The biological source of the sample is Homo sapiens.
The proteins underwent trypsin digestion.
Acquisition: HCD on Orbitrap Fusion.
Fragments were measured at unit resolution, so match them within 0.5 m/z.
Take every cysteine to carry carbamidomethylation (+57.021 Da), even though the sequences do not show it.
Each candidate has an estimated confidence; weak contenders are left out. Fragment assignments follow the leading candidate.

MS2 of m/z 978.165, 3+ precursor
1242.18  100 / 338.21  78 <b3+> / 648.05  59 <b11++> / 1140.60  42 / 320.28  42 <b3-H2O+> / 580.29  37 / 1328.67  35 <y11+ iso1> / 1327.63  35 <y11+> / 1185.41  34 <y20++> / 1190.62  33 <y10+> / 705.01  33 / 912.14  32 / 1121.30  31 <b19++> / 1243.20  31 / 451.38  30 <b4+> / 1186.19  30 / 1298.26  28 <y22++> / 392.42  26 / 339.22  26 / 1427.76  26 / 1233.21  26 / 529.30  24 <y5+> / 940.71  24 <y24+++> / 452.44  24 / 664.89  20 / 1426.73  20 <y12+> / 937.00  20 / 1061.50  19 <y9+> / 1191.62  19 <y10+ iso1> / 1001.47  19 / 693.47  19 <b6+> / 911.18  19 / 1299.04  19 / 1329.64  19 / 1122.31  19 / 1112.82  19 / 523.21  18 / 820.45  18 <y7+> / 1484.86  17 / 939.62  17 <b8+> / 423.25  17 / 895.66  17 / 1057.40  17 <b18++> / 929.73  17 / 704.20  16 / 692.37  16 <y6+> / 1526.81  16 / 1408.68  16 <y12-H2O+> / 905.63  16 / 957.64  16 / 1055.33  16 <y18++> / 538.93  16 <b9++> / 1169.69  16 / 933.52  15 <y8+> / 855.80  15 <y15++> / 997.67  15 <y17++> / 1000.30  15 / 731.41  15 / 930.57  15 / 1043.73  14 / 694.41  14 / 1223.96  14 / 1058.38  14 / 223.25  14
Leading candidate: LSHILEMDHFALVVHEQIQYHSTGK [confident]
PTMs: none
Elemental formula: C132H202N36O38S
Bond coverage: 18 of 24
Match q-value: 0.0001
From protein: Cystathionine beta-synthase (CBS, P35520)
Location: 499-523
Species: Homo sapiens
Precursor neutral mass: 2931.473 Da